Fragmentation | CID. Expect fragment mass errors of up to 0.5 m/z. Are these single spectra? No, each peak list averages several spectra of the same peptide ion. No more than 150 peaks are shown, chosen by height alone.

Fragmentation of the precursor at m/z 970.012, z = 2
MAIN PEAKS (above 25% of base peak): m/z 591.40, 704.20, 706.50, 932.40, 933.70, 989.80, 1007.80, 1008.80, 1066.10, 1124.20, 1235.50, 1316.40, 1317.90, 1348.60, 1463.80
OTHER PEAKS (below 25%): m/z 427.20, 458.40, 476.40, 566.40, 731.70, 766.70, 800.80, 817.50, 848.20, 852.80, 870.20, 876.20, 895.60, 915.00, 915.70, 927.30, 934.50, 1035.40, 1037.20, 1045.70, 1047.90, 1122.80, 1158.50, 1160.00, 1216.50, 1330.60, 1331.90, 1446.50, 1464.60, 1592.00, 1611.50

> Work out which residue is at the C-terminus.
Residue: lysine (K).

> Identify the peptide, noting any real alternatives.
SIQFFTGLIDLLDNTNK, confident

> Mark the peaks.
476.40  y4 or b4
591.40  y5
704.20  y6
817.50  y7
870.20  y15^2
876.20  b8-H2O
932.40  y8
1045.70  y9
1158.50  y10
1235.50  b11
1316.40  y12
1330.60  b12-H2O
1348.60  b12
1463.80  y13